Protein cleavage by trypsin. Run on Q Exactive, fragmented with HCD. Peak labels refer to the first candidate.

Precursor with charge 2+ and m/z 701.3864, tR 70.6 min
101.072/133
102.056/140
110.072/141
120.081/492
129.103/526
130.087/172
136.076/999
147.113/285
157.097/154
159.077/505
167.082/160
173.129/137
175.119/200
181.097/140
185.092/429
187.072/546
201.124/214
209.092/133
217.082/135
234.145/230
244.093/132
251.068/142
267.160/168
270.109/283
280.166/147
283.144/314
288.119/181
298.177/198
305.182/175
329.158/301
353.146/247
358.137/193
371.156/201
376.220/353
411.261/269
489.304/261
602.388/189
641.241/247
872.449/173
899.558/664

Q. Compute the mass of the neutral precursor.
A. M = (m/z − 1.00728) × 2 = 1400.758 Da.

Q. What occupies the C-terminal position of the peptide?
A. K = lysine.

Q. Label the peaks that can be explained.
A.
  129.103 y1-H2O+
  130.087 y1-NH3+
  147.113 y1+
  159.077 a2+
  187.072 b2+
  234.145 y2+
  270.109 b3-H2O+
  280.166 internal PSL-H2O
  288.119 b3+
  298.177 internal PSL
  305.182 y3+
  371.156 b4-H2O+
  376.220 y4+
  411.261 internal PSLL
  489.304 y5+
  602.388 y6+
  899.558 y9+

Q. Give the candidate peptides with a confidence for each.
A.
1) DATTNPSLLLAASK, very high